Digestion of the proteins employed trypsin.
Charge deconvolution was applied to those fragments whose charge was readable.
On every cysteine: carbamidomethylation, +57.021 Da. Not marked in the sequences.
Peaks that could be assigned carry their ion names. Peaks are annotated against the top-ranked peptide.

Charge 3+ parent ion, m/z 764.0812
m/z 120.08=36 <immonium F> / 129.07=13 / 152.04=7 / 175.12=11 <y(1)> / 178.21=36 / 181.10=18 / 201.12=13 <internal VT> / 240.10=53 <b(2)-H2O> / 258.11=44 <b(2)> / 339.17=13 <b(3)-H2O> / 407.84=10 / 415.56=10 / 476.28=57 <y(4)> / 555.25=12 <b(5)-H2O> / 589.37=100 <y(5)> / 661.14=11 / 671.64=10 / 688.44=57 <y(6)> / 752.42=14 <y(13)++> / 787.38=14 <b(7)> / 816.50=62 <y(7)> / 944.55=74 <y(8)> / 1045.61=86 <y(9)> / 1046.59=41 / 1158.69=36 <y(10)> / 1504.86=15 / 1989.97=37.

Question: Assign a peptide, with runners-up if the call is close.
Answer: EQVTDITPTFLTQQVISTLR
Assignment confidence: very high, 99%
Lower-ranked matches: none in contention

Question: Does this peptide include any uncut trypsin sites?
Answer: No site was missed.

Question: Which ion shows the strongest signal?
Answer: That peak, m/z 589.37, is y(5): the last 5 residues (ISTLR), charge 1+.

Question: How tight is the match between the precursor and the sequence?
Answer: A theoretical m/z of 764.0812 puts the error at +0.1 ppm.

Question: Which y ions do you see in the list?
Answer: y1, y4, y5, y6, y7, y8, y9, y10 and y13.